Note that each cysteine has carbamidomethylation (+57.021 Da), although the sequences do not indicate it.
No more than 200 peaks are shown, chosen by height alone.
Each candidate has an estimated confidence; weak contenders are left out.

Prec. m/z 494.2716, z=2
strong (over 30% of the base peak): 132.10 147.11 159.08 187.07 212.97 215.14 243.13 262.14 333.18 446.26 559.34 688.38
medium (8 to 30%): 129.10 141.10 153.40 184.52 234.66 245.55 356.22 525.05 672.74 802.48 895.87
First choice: DAIELIADK
Match probability: 0.99
Bonds covered: 7 of 8
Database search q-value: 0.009
Residues whose order the peaks leave open: D1-A2
Annotated peaks: 129.10 y(1)-H2O+; 147.11 y(1)+; 159.08 a(2)+; 187.07 b(2)+; 215.14 internal IE-CO; 243.13 internal IE; 262.14 y(2)+; 333.18 y(3)+; 356.22 internal IEL; 446.26 y(4)+; 559.34 y(5)+; 688.38 y(6)+

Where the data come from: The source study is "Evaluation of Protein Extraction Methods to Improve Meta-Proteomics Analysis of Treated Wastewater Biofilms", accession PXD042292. The digestion used trypsin. Spectrometer: Q Exactive HF.